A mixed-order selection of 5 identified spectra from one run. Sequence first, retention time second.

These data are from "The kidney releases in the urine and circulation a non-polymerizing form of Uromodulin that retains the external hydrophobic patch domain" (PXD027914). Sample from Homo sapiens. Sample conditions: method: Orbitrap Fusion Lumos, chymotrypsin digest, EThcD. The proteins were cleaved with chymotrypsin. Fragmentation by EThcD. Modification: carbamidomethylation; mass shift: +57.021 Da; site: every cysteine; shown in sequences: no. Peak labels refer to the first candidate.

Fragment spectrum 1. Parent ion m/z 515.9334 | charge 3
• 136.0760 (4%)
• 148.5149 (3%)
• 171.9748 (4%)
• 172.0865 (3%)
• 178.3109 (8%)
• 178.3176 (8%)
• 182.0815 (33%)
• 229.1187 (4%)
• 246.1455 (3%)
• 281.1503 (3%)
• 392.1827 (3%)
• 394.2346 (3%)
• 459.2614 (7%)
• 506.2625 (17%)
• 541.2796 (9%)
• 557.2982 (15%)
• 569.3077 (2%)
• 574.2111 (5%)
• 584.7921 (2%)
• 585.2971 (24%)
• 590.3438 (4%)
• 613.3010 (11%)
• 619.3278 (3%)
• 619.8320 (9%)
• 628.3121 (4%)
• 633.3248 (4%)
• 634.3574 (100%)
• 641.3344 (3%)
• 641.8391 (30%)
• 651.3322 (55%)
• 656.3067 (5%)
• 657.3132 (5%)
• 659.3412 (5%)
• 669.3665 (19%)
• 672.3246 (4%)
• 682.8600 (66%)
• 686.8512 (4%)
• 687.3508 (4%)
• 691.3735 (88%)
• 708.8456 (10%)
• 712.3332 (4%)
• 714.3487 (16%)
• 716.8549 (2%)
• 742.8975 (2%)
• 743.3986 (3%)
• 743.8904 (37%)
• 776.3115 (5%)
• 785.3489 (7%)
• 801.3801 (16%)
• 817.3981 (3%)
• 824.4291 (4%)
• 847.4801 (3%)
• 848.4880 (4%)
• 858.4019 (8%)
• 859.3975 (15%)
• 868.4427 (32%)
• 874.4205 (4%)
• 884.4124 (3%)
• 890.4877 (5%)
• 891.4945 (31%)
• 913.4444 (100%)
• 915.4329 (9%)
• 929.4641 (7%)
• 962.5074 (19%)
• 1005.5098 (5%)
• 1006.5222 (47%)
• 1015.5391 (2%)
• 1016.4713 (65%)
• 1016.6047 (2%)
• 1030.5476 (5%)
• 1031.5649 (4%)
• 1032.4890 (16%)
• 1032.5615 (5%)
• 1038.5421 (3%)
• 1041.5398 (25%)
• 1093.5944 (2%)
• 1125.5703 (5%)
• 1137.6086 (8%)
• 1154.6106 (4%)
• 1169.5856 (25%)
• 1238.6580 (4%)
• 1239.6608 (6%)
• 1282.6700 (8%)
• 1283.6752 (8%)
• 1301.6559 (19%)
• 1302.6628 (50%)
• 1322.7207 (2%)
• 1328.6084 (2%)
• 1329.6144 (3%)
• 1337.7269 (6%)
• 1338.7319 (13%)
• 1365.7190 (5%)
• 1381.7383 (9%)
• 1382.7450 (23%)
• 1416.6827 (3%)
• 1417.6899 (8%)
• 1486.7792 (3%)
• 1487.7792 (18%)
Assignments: Imm-Y at 136.0760 | y1 at 182.0815 | b2 at 229.1187 | c2 at 246.1455 | y2 at 281.1503 | b3 at 392.1827 | y3 at 394.2346 | c4 at 506.2625 | z4 at 541.2796 | y4 at 557.2982 | c9++ at 585.2971 | b10++ at 633.3248 | c5 at 634.3574 | c10++ at 641.8391 | z10++ at 651.3322 | z5 at 656.3067 | z5+H at 657.3132 | y10++ at 659.3412 | y5 at 672.3246 | b11++ at 682.8600 | c11++ at 691.3735 | z11++ at 708.8456 | y11++ at 716.8549 | z6 at 785.3489 | c7-H at 890.4877 | c7 at 891.4945 | z7 at 913.4444 | y7 at 929.4641 | c8-H at 1005.5098 | c8 at 1006.5222 | z8 at 1041.5398 | y9 at 1154.6106 | c9 at 1169.5856 | c10 at 1282.6700 | c10 isotope at 1283.6752 | z10 at 1301.6559 | z10+H at 1302.6628 | c11 at 1381.7383 | z11 at 1416.6827 | z11+H at 1417.6899
Peptide candidates:
1. IDYPKKEDYIVY	0.99
Recorded at 61.3 min

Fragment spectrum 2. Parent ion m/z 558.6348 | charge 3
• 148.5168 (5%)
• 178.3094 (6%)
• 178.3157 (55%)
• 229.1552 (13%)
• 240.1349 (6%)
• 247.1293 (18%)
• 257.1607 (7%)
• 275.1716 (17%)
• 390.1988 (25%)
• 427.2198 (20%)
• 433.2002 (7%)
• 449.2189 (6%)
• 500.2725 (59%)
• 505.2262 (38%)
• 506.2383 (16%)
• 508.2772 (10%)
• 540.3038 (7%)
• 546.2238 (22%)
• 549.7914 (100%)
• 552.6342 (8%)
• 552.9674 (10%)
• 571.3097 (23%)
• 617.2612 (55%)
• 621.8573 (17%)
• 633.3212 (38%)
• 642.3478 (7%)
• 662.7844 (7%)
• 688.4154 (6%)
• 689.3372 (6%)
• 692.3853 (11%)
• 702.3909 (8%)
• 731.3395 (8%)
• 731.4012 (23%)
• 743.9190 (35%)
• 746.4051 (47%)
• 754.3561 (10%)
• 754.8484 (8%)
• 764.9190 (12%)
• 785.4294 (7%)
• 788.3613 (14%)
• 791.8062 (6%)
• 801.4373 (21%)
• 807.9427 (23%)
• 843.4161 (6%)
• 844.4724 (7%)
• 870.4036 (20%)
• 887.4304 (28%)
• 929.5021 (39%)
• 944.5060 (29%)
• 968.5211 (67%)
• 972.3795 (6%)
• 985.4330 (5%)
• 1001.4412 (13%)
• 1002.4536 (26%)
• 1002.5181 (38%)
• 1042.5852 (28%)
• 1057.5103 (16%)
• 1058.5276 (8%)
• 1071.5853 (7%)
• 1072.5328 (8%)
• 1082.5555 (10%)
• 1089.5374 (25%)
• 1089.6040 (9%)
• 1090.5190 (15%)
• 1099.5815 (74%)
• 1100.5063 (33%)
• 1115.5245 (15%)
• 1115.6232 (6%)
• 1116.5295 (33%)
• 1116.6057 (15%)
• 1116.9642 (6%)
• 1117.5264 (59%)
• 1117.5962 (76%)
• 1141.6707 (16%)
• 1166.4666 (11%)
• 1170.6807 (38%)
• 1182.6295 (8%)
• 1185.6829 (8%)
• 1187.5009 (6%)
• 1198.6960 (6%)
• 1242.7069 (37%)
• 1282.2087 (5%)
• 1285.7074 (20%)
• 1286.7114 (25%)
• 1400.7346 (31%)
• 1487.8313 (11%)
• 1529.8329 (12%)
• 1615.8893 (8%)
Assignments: b2-H2O at 240.1349 | c2 at 275.1716 | c3 at 390.1988 | z3 at 433.2002 | y3 at 449.2189 | c4 at 505.2262 | y4 at 506.2383 | precursor-H2O+++ at 552.6342 | precursor-H2O+++ isotope at 552.9674 | c11++ at 621.8573 | c5 at 633.3212 | z6 at 731.4012 | c13++ at 743.9190 | c6 at 746.4051 | z13++ at 764.9190 | y7 at 844.4724 | z8 at 929.5021 | c8 at 944.5060 | z9 at 1042.5852 | z10 at 1170.6807 | c10 at 1185.6829 | c11 at 1242.7069 | z11 at 1285.7074 | z11+H at 1286.7114 | z12 at 1400.7346 | z13+H at 1529.8329
Peptide candidates:
1. EKDDKLTPKIGFPW	0.99
Recorded at 84.9 min

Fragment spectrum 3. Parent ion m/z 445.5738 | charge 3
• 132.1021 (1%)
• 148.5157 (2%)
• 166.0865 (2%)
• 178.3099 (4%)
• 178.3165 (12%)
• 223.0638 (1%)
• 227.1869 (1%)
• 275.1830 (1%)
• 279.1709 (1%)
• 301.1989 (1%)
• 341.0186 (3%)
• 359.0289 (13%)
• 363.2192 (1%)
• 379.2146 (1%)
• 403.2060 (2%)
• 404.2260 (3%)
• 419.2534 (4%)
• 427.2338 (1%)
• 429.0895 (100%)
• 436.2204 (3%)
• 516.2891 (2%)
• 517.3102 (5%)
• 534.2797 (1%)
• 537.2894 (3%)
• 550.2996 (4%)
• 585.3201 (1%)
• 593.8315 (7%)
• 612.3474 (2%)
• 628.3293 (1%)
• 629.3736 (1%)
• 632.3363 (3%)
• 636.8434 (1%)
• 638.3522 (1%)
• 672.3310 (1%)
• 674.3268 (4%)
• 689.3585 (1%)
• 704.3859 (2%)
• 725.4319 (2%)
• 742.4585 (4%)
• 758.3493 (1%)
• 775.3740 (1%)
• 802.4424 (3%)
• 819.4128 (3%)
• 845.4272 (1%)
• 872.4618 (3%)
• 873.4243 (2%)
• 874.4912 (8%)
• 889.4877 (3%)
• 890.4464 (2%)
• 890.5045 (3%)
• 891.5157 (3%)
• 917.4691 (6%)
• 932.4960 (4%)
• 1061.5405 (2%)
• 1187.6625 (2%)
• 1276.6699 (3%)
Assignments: y1 at 166.0865 | c2 at 275.1830 | y2 at 279.1709 | c3 at 404.2260 | z3 at 419.2534 | c4 at 517.3102 | z4 at 534.2797 | c9++ at 537.2894 | y4 at 550.2996 | b10++ at 585.3201 | c10++ at 593.8315 | c5 at 632.3363 | b6 at 672.3310 | c6 at 689.3585 | z6 at 704.3859 | c7 at 802.4424 | z7 at 819.4128 | c8 at 917.4691 | z8 at 932.4960 | z9 at 1061.5405
Peptide candidates:
1. TRELDGIDRIF	0.99
Recorded at 75.5 min

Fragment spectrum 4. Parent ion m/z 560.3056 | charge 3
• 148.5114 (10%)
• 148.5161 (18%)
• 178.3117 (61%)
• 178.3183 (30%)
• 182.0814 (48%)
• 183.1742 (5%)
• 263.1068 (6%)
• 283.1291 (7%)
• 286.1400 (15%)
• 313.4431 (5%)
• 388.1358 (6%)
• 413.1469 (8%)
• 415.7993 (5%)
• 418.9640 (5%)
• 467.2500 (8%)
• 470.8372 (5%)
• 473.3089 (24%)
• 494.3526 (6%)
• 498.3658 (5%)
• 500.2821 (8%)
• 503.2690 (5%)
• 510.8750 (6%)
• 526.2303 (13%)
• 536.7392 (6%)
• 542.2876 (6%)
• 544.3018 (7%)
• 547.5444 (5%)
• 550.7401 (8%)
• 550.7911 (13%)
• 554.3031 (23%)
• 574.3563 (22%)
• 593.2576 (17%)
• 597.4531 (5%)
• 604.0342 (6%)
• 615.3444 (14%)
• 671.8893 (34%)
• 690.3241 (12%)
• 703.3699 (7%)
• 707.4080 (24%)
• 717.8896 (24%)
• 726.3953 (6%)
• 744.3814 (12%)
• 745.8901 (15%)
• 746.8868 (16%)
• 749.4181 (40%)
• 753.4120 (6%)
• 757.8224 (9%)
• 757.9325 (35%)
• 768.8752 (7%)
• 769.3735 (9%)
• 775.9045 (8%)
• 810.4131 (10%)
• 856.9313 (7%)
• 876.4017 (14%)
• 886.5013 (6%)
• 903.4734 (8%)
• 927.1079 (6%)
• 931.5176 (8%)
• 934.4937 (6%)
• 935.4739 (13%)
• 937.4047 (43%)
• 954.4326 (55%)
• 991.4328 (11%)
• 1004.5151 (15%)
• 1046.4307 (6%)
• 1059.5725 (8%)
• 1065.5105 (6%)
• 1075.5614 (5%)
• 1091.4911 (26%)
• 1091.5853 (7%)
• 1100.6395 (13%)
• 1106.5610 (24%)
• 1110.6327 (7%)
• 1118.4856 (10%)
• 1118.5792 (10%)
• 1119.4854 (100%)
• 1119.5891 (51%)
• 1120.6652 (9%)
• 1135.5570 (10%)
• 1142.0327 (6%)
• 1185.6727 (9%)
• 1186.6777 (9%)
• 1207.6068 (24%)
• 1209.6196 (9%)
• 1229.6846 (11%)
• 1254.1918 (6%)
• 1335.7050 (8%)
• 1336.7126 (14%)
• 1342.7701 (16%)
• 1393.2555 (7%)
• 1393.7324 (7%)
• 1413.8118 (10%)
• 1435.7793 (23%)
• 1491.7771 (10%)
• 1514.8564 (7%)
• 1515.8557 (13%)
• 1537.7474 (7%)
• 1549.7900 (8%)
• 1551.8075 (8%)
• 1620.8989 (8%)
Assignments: y1 at 182.0814 | y2 at 283.1291 | y4 at 467.2500 | c4 at 473.3089 | int TRLE at 500.2821 | precursor-H2O+++ at 554.3031 | c5 at 574.3563 | c10++ at 615.3444 | c11++ at 671.8893 | c12++ at 707.4080 | z12++ at 717.8896 | b13++ at 749.4181 | c13++ at 757.9325 | c9 at 1100.6395 | z9 at 1106.5610 | z10 at 1207.6068 | c10 at 1229.6846 | z11 at 1335.7050 | z11+H at 1336.7126 | c11 at 1342.7701 | c12 at 1413.8118 | z12+H at 1435.7793 | c13 at 1514.8564 | z13 at 1549.7900
Peptide candidates:
1. LDVKTRLEQEIATY	0.99
Recorded at 89.7 min

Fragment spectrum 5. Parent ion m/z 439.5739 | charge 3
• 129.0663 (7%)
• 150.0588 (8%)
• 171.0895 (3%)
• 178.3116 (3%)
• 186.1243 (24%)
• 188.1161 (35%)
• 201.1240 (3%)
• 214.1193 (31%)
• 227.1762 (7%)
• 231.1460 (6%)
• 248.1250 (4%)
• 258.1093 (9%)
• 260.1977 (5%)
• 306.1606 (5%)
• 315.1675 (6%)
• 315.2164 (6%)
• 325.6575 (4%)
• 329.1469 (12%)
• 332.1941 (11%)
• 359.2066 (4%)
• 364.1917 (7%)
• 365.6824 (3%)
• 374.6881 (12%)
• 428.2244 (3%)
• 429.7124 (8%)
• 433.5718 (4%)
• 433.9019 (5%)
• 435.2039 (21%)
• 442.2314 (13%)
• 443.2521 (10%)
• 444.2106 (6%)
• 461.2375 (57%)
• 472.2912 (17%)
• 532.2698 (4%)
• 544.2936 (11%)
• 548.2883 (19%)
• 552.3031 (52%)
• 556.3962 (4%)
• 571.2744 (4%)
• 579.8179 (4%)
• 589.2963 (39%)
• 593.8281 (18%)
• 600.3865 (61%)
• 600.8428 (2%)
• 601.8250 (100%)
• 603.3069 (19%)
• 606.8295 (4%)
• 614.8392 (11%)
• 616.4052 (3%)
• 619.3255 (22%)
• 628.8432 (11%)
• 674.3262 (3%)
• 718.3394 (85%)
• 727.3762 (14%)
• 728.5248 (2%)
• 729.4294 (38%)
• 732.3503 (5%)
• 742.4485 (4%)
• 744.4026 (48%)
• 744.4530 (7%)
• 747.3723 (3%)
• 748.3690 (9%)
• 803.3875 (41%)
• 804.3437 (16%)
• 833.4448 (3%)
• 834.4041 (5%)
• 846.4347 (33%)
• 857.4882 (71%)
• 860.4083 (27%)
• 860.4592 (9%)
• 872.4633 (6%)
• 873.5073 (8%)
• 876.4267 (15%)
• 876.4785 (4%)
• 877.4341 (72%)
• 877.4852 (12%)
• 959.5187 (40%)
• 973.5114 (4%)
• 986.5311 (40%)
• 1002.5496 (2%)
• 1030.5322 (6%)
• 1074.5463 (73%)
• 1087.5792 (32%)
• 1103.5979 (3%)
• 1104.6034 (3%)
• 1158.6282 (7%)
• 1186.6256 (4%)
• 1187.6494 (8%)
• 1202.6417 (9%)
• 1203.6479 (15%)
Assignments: a2 at 186.1243 | y3++ at 188.1161 | int VT at 201.1240 | b2 at 214.1193 | c2 at 231.1460 | int EQ at 258.1093 | y2 at 260.1977 | b3 at 315.1675 | c3 at 332.1941 | z3 at 359.2066 | precursor-H2O+++ at 433.5718 | precursor-NH3+++ at 433.9019 | b4 at 444.2106 | c4 at 461.2375 | z4 at 472.2912 | z9++ at 544.2936 | y9++ at 552.3031 | c5 at 589.2963 | z10++ at 593.8281 | z5 at 600.3865 | y5 at 616.4052 | c6 at 718.3394 | z6 at 729.4294 | c7 at 846.4347 | z7 at 857.4882 | y7 at 873.5073 | c8 at 959.5187 | z8 at 986.5311 | y8 at 1002.5496 | c9 at 1074.5463 | z9 at 1087.5792 | y9 at 1103.5979 | y9 isotope at 1104.6034 | z10+H at 1187.6494
Peptide candidates:
1. NVTEQEKIDKL	0.99
Recorded at 20.8 min